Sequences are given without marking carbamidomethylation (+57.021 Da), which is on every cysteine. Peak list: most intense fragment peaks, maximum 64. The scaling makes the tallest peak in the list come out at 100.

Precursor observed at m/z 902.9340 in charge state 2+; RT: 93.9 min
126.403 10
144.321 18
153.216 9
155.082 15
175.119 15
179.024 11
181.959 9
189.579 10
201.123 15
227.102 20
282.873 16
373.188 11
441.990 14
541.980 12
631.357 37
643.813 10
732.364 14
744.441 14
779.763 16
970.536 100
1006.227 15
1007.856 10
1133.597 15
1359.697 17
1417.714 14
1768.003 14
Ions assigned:
- 175.119: y1
- 631.357: y5
- 744.441: y6
- 970.536: y8
- 1133.597: y9
- 1359.697: y11
- 201.123: a2
- 155.082: internal GP
- 227.102: internal PE
Proposed peptide: VECGPEYPELPPYVR
Estimated probability: 90%
Other contenders: none
Modifications: only the fixed ones; Chemical formula: C82H121N19O25S; Precursor mass error: +1.8 ppm; Matched intensity: 54%; Observed mass: 1803.853 Da; Order not fixed by the main ion series: V1-G4, P5-E6, P8-E9, P11-V14

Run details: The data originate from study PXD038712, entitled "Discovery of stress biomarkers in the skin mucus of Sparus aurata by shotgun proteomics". Sample species: Sparus aurata. Sample details: material: skin mucus; treatment: hypoxia. Enzyme used for proteolysis: trypsin. Instrument used: Q Exactive.